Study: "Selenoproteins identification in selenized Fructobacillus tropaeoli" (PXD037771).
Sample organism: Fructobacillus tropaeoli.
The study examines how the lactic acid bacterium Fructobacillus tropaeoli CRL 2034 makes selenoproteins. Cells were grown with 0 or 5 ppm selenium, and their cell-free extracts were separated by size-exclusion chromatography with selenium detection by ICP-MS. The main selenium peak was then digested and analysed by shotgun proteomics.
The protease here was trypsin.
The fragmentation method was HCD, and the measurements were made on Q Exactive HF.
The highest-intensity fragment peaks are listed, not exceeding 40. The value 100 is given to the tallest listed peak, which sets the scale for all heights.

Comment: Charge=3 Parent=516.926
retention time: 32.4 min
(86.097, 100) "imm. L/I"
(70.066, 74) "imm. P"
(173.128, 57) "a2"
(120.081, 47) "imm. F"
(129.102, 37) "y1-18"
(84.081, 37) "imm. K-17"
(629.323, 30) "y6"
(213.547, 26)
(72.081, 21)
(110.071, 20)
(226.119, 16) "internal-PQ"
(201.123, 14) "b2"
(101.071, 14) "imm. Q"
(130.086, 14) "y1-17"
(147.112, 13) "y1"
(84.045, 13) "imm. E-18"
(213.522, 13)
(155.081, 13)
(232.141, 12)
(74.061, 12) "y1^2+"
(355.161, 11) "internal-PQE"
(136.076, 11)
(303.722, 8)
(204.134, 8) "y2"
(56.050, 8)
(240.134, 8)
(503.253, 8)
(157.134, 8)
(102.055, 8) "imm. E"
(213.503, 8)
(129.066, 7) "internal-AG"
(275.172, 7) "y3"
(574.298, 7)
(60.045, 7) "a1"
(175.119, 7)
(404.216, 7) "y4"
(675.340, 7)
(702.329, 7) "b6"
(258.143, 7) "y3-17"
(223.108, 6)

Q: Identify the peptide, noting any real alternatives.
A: SLEKEDFAPQEAGK
P(correct): 99%

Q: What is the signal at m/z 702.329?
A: The annotation at m/z 702.329 is b6, which stands for the first 6 residues (SLEKED), charge 1+.

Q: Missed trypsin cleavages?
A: Count: 1. Location: after K4.